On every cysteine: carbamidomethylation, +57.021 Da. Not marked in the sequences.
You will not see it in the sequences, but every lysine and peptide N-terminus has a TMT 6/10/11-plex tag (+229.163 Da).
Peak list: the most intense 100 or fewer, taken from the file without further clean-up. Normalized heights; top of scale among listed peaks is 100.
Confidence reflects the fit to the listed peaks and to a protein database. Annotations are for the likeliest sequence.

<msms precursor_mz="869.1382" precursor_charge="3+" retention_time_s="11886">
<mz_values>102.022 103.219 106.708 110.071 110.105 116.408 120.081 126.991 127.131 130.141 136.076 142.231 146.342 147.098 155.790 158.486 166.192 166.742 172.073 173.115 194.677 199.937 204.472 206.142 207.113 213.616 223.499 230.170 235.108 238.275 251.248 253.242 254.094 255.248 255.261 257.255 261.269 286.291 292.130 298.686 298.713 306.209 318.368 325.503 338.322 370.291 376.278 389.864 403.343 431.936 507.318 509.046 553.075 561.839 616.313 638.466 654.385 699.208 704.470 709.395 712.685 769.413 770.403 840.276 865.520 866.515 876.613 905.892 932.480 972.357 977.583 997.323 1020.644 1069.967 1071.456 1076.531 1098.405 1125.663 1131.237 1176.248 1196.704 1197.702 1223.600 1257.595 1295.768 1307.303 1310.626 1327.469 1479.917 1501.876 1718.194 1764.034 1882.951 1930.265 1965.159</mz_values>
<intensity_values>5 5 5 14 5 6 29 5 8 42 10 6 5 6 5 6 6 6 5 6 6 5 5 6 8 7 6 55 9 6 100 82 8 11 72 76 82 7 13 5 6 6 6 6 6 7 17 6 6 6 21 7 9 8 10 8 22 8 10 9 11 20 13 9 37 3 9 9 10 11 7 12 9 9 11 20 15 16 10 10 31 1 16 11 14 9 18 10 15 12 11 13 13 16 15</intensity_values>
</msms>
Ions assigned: 376.278 = y1 +K, 507.318 = y2 +M, 654.385 = y3 +F, 769.413 = y4 +D, 932.480 = y5 +Y, 1076.531 = y7 +GS, 1223.600 = y8 +F, 1310.626 = y9 +S, 865.520 = b3 +YKD, 1125.663 = b5 +LF, 1196.704 = b6 +A, 1295.768 = b7 +V, 292.130 = internal SFG, 120.081 = F immonium, 136.076 = Y immonium, 230.170 = intact tag, 127.131 = reporter, 130.141 = reporter, 866.515 = b3 iso1, 1197.702 = b6 iso1
Peptide matches:
  YKDLFAVSFGSYDFMK | 99%
Mods: only the fixed ones | Formula: C116[13C]12H188N21[15N]3O31S | Precursor error: +0.8 ppm | Matched intensity: 29% | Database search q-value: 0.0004 | Protein: Dynein intermediate chain 1, axonemal (MGAL_10B006669, A0A8B6GJK9) | Residues: 340-355 | Neutral mass: 2604.393 Da | Order taken from the database: Y1-D3, L4-F5, G10-S11

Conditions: Species: Mytilus galloprovincialis. Conditions of this sample: run type: fraction series; material: gills; mixed conditions: control, solvent control (acetone) and TDCPP 10 µg/L at 7 and 28 days; extract: high pH reversed-phase peptide fraction; fraction: fraction 8. Protease used: trypsin. What were the spectra measured on? LTQ Orbitrap Elite.